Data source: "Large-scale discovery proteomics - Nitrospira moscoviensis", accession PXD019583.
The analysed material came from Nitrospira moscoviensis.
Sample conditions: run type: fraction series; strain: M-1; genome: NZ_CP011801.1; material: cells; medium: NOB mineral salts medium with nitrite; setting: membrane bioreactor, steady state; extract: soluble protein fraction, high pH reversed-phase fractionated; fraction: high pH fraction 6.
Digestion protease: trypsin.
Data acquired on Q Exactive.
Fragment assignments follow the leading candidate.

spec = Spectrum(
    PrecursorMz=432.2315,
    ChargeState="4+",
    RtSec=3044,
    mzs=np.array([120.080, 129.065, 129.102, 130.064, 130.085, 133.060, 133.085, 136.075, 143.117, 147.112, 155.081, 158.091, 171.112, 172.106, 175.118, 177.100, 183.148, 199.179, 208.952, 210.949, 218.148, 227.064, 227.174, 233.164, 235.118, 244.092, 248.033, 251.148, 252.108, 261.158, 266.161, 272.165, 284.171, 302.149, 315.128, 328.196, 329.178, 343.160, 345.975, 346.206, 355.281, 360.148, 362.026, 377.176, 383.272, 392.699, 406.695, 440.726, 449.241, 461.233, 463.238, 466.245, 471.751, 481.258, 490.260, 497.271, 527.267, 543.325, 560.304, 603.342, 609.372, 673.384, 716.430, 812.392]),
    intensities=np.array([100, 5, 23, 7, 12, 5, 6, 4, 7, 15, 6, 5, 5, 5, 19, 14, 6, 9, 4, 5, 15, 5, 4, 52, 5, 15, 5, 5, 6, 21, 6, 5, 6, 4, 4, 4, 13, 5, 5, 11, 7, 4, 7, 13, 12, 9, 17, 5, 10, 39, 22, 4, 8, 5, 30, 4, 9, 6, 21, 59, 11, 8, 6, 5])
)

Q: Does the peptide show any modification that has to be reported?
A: Negative.

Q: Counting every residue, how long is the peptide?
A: Residue count: 15.

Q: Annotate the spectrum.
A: 147.112 -> y1 | 218.148 -> y2 | 346.206 -> y3 | 461.233 -> y4 | 560.304 -> y5 | 673.384 -> y6 | 812.392 -> b7 | 406.695 -> b7^2 | 463.238 -> b8^2 | 527.267 -> b9^2 | 129.102 -> y1-H2O | 130.085 -> y1-NH3 | 328.196 -> y3-H2O | 329.178 -> y3-NH3 | 302.149 -> PGF internal | 315.128 -> DQA internal | 343.160 -> VDQ internal | 120.080 -> Imm-F

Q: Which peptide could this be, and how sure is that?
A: MKHNPGFLQLVDQAK
Chance of being right: 99%